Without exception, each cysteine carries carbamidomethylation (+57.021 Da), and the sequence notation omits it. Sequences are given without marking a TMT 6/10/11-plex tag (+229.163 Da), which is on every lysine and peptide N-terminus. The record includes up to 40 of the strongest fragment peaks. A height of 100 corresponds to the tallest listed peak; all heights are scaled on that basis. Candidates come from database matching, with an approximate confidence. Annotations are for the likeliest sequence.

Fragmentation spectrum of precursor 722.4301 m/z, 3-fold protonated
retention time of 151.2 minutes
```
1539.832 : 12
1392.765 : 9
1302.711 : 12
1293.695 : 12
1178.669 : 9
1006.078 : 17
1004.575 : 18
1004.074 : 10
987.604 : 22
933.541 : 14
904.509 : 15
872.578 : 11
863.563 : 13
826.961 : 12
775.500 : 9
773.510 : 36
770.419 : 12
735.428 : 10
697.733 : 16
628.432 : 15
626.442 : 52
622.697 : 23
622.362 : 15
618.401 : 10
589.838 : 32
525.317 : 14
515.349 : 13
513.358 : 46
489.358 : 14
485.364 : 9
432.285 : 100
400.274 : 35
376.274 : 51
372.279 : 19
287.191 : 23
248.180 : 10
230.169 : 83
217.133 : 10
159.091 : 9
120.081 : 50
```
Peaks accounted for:
120.081,imm(F)
230.169,cleaved tag
287.191,b_1
372.279,a_2
376.274,y_1
400.274,b_2
432.285,y_5^2
485.364,a_3
513.358,b_3
515.349,y_2-NH3
525.317,y_7^2
589.838,y_8^2
626.442,b_4
628.432,y_3-NH3
770.419,y_11^2
773.510,b_5
775.500,y_4-NH3
826.961,y_12^2
863.563,y_5
872.578,b_6
987.604,b_7
1178.669,y_8
1293.695,y_9
1302.711,b_10
1392.765,y_10
1539.832,y_11
Proposed peptide: GLLLFVDEADAFLRK, 99%
Mods: only the fixed ones | Formula: C96[13C]8H167N21[15N]2O26 | Monoisotopic mass: 2164.2662 Da | Matched intensity: 79% | Bond coverage: 10 of 14 | Protein match: ATPase family AAA domain-containing protein 3A (Atad3a, Q925I1) | Location: 404-418 | Precursor neutral mass: 2164.268 Da | Order taken from the database: A9-D10, A11-R14

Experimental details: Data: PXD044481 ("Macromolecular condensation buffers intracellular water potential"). Sample organism: Mus musculus. Conditions of this sample: material: primary lung fibroblasts; tmt channels: control, hypoosmotic, hyperosmotic, low temperature, high temperature (duplicates) mixed in one run. Proteolysis: trypsin. Instrument and fragmentation method: Q Exactive, HCD.